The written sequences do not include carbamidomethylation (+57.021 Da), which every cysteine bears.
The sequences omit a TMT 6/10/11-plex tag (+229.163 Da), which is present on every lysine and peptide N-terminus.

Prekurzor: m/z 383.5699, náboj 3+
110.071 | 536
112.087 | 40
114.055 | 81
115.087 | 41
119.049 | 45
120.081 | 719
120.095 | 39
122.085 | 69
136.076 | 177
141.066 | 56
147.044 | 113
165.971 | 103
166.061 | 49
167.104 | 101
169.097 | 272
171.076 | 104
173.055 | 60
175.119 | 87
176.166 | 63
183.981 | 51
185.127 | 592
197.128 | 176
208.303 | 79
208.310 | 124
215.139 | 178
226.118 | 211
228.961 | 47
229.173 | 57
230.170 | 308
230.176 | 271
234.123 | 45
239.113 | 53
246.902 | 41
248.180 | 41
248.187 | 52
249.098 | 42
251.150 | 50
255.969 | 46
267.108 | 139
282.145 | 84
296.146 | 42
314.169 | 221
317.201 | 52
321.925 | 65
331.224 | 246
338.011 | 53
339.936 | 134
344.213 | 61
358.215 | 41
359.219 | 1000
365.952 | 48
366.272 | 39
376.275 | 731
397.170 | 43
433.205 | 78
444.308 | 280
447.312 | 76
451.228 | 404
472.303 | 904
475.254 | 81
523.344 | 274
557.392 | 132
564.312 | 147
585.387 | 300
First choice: ELLEFLR
Estimated probability: 0.25
Neutral mass: 1147.688 Da
Matched peaks: 112.087 = Imm-R-NH3; 120.081 = Imm-F; 175.119 = y1; 331.224 = a1; 359.219 = b1; 444.308 = a2; 472.303 = b2; 557.392 = a3; 564.312 = y4; 585.387 = b3

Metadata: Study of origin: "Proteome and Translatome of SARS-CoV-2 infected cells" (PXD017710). The sample was taken from Homo sapiens. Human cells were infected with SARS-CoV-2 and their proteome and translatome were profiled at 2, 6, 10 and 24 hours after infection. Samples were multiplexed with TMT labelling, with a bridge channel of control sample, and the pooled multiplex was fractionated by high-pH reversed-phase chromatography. Sample details: run type: fraction series; material: cells; fraction: 2. Protein digestion was performed with trypsin. The mass spectrometer used was Q Exactive HF, with HCD as the fragmentation method.